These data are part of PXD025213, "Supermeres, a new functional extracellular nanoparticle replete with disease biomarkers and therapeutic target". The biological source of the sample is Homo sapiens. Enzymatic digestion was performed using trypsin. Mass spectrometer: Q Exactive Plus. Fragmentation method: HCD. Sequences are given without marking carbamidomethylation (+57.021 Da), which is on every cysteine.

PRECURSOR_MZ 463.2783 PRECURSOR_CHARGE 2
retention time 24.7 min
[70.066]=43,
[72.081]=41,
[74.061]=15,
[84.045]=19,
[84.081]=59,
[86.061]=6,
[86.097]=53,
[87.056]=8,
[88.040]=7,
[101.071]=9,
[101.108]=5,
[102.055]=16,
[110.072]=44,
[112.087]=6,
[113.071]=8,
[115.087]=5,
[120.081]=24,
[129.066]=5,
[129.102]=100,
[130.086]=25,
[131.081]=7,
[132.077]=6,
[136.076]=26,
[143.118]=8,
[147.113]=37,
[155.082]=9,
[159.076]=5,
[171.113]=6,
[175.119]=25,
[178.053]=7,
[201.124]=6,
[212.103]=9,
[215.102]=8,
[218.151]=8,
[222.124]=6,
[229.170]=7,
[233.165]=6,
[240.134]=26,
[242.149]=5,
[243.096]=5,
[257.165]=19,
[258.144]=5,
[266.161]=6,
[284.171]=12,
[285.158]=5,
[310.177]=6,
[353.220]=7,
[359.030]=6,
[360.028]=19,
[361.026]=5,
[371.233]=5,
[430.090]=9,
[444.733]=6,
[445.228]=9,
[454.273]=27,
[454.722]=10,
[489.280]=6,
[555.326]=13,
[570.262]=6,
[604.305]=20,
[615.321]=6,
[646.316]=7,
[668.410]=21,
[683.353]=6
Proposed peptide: EKLTGLHK
Certainty: 99%
Modified residues: none
Theoretical neutral mass: 924.5393 Da
Matched intensity: 52%
Bonds covered: 5 of 7
Protein: Spectrin beta chain, non-erythrocytic 1 (SPTBN1, Q01082)
Residues: 1353-1360
Species: Homo sapiens
Neutral mass: 924.542 Da
Fragment assignments:
74.061	imm(T)
84.045	imm(E-H2O)
84.081	imm(K-NH3)
86.097	imm(L/I)
101.108	imm(K)
102.055	a1
110.072	imm(H)
129.102	y1-H2O
130.086	y1-NH3
147.113	y1
240.134	b2-H2O
258.144	b2
266.161	y2-H2O
284.171	y2
353.220	b3-H2O
371.233	b3
454.273	y4
555.326	y5
668.410	y6